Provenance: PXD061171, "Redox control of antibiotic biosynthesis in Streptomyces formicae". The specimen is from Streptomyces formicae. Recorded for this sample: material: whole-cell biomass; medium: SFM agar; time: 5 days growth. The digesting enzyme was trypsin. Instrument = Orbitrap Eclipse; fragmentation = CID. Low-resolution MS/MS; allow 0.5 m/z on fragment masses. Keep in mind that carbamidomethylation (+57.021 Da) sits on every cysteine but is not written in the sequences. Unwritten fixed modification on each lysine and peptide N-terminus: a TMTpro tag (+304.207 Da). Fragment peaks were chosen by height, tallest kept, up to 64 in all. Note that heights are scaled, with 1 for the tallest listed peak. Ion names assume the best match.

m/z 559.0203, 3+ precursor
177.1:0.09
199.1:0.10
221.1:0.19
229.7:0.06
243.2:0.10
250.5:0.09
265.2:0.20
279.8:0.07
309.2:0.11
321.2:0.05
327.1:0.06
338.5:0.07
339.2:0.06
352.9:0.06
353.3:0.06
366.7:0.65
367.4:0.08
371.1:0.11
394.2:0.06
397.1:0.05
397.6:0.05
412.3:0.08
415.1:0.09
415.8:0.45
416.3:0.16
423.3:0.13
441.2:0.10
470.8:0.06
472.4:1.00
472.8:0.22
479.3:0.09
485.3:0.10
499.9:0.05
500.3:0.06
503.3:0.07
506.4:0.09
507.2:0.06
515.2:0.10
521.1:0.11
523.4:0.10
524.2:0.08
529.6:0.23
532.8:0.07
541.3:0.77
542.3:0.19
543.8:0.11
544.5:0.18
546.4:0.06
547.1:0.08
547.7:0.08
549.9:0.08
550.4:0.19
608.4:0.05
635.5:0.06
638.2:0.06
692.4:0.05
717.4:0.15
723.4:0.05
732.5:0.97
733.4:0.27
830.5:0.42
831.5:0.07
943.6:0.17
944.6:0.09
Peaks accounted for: 635.5: y5; 732.5: y6 +P; 366.7: y6++; 423.3: y7++ +I; 717.4: b4; 830.5: b5 +L; 415.8: b5++; 943.6: b6 +I; 472.4: b6++; 521.1: b7++ +P; 733.4: y6 iso1; 831.5: b5 iso1; 944.6: b6 iso1
Rank 1: LADILIPFLVTR (0.90)
PTMs: only the fixed ones
Intensity explained: 45%
Bonds covered: 4 of 11
Taxon: Streptomyces formicae
Stretches of unproven order: L1-I4, F8-R12